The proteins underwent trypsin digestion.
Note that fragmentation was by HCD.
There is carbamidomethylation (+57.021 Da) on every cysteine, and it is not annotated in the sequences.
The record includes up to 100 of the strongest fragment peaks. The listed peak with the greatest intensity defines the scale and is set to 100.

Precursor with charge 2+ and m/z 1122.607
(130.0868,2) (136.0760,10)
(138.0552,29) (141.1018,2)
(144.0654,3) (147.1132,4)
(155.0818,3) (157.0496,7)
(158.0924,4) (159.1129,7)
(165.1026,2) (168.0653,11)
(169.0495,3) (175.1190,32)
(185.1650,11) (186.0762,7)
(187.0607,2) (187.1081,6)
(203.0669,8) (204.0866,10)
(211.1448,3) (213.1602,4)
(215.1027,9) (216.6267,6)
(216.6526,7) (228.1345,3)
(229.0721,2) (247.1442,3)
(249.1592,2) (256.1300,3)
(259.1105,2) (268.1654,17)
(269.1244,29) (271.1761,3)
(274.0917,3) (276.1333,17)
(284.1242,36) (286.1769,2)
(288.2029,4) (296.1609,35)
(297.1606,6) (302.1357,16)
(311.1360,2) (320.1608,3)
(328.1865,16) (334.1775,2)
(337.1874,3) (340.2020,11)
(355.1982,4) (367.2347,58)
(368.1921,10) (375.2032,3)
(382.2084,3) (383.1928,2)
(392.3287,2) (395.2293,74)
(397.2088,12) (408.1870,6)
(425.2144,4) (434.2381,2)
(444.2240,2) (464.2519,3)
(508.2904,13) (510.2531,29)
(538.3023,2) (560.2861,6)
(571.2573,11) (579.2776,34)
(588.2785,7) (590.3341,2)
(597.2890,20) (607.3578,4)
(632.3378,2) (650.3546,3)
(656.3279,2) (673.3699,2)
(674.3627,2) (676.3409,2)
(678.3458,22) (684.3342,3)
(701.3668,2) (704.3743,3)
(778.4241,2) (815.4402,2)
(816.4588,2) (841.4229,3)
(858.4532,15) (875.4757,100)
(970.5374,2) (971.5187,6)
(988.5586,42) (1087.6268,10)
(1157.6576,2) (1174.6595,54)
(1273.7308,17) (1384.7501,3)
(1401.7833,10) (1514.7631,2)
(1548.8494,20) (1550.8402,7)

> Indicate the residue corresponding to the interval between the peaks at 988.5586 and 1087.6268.
A gap of 99.0682 fits valine (V), residue mass 99.0684.

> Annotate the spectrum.
175.1190,y1 +R
288.2029,y2 +L
508.2904,y4 +GY
607.3578,y5 +V
778.4241,y7 +GN
875.4757,y8 +P
988.5586,y9 +L
1087.6268,y10 +V
1174.6595,y11 +S
1273.7308,y12 +V
1401.7833,y13 +Q
1548.8494,y14 +F
296.1609,b3 +[Gln->pyro-Glu]-QAL
395.2293,b4 +V
510.2531,b5 +D
597.2890,b6 +S
158.0924,y1-NH3
271.1761,y2-NH3
434.2381,y3-NH3
590.3341,y5-NH3
704.3743,y6-NH3
858.4532,y8-NH3
1384.7501,y13-NH3
579.2776,b6-H2O
678.3458,b7-H2O
155.0818,a2
268.1654,a3
367.2347,a4
159.1129,int(SV-CO)
185.1650,int(LV-CO)
187.1081,int(SV)
203.0669,int(DS)
211.1448,int(LP)
213.1602,int(LV)
215.1027,int(VD)
228.1345,int(QV)
247.1442,int(VF)
269.1244,int(PGN)
276.1333,int(FQ)
284.1242,int(VDS-H2O)
286.1769,int(VSV)
302.1357,int(VDS)
320.1608,int(VGY)
328.1865,int(LVD)
334.1775,int(SVF)
368.1921,int(PGNV)
375.2032,int(VFQ)
382.2084,int(LPGN)
425.2144,int(PGNVG)
588.2785,int(PGNVGY)
136.0760,imm(Y)

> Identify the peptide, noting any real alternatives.
#1 [Gln->pyro-Glu]-QALVDSVFQVSVLPGNVGYLR, very high

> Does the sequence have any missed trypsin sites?
No missed sites.

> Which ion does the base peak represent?
That peak, m/z 875.4757, is y8: the last 8 residues (PGNVGYLR), charge 1+.

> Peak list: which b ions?
b3, b4, b5 and b6.